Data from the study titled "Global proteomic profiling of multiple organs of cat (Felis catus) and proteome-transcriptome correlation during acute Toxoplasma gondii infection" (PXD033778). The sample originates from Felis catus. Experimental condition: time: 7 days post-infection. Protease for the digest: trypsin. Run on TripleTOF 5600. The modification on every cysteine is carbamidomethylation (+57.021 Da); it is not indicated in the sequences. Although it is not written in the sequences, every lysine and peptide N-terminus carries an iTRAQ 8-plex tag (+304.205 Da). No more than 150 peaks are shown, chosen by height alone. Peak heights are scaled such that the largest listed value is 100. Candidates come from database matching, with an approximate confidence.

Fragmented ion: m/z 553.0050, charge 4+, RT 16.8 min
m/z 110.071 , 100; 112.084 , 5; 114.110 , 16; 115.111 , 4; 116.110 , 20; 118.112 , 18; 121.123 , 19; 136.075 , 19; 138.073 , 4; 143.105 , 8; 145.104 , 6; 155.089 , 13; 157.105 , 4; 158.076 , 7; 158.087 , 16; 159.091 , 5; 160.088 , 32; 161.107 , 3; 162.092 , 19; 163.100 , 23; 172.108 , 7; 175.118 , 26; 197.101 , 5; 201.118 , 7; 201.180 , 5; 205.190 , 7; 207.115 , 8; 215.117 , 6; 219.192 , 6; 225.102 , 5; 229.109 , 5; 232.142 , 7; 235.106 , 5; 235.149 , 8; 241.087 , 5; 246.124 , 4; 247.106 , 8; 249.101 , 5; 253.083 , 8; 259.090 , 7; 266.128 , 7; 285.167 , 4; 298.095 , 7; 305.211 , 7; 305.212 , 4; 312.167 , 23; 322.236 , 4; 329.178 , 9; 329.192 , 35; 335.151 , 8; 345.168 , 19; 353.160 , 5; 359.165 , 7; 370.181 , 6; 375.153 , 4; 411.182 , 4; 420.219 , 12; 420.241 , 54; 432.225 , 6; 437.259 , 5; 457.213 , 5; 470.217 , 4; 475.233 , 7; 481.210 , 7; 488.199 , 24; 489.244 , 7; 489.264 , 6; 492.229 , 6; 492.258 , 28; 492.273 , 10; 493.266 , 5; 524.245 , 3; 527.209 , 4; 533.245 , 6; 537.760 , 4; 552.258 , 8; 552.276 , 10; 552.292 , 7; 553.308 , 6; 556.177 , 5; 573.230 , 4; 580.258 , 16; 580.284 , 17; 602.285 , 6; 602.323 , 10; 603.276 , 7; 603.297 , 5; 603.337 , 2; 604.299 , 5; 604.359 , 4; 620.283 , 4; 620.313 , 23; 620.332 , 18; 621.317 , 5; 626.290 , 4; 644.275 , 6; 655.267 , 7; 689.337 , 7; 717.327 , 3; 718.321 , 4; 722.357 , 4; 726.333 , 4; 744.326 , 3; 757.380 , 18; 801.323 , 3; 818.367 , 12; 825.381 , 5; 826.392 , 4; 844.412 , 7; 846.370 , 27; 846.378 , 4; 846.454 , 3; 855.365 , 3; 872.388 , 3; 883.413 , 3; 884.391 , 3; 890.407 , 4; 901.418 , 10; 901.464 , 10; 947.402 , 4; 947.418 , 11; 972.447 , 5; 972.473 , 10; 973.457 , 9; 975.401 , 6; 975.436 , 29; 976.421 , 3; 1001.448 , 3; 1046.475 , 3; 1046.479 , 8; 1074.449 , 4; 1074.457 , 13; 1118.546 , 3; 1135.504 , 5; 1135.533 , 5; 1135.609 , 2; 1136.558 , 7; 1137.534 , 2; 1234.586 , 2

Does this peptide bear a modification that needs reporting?
None to report.

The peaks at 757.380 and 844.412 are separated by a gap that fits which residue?
Subtraction gives 87.032, which matches the residue mass of serine (S) (87.032).

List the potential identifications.
DCHEEVYAGSHQYPGR, 99%

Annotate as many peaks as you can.
m/z 110.071: immonium H
m/z 114.110: reporter ion
m/z 115.111: reporter ion
m/z 116.110: reporter ion
m/z 118.112: reporter ion
m/z 136.075: immonium Y
m/z 175.118: y1
m/z 215.117: y2-NH3
m/z 232.142: y2
m/z 305.212: intact tag
m/z 312.167: y3-NH3
m/z 329.192: y3
m/z 353.160: SHQ internal
m/z 359.165: b3^2
m/z 420.241: b1
m/z 475.233: y4-NH3
m/z 492.258: y4
m/z 603.297: y5-NH3
m/z 620.313: y5
m/z 621.317: y5 M+1
m/z 689.337: a3
m/z 717.327: b3
m/z 757.380: y6
m/z 844.412: y7
m/z 846.370: b4
m/z 883.413: y8-H2O
m/z 884.391: y8-NH3
m/z 901.418: y8
m/z 947.418: a5
m/z 972.473: y9
m/z 975.401: b5
m/z 1135.533: y10
m/z 1234.586: y11

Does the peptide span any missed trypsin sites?
Zero.